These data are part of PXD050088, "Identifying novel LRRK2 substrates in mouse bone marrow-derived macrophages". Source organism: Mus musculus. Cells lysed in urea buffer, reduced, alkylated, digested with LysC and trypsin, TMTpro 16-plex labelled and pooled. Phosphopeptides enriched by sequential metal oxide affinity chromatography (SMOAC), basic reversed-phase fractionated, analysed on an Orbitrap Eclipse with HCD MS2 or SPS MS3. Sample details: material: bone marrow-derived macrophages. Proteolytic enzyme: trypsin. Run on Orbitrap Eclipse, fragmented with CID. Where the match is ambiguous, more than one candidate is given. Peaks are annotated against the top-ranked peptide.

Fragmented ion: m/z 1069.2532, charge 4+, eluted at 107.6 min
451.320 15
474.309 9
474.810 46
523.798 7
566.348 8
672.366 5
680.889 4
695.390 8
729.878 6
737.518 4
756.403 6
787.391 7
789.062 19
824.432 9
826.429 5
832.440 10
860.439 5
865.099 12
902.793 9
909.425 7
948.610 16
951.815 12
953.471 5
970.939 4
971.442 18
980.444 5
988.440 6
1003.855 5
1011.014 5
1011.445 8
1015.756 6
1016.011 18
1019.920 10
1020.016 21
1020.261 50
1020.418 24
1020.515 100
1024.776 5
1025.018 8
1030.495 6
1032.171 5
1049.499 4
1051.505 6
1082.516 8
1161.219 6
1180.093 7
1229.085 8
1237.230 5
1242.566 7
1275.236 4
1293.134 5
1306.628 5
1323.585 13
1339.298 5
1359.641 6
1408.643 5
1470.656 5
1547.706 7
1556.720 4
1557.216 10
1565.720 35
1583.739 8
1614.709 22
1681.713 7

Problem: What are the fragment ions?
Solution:
451.320: y1 +K(tmtpro)
566.348: y2 +D
695.390: y3 +E
824.432: y4 +E
953.471: y5 +E
1082.516: y6 +E
1681.713: y11
1229.085: y15^2
1614.709: y22^2
737.518: b1 +(tmtpro)-K(tmtpro)
523.798: b4^2 +GAT(ph)
672.366: b7^2 +PAE
729.878: b8^2 +D
787.391: b9^2 +D
909.425: b11^2 +ED
789.062: b13^3 +K(tmtpro)D
865.099: b15^3 +ID
902.793: b16^3 +L
951.815: b17^3 +F
1275.236: b25^3
1323.585: y9-H3PO4
1470.656: y10-H3PO4
1583.739: y11-H3PO4
1180.093: y15-H3PO4^2
1359.641: y18-H3PO4^2
1565.720: y22-H3PO4^2
948.610: b4-H3PO4
474.810: b4-H3PO4^2
680.889: b8-H3PO4^2
860.439: b11-H3PO4^2

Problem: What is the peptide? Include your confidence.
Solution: (tmtpro)-K(tmtpro)GAT(ph)PAEDDEDK(tmtpro)DIDLFGS(ph)DEEEEDK(tmtpro)
Estimated probability: 99%
Alternative assignments: none found

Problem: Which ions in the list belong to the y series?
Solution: y1, y2, y3, y4, y5, y6, y11, y15 and y22.

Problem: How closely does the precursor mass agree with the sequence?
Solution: Calculated m/z 1069.2540 implies an error of -0.8 ppm.

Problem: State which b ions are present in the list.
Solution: b1, b4, b7, b8, b9, b11, b13, b15, b16, b17 and b25.

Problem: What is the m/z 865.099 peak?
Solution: The m/z 865.099 peak is b15^3, meaning the first 15 residues (KGATPAEDDEDKDID), charge 3+.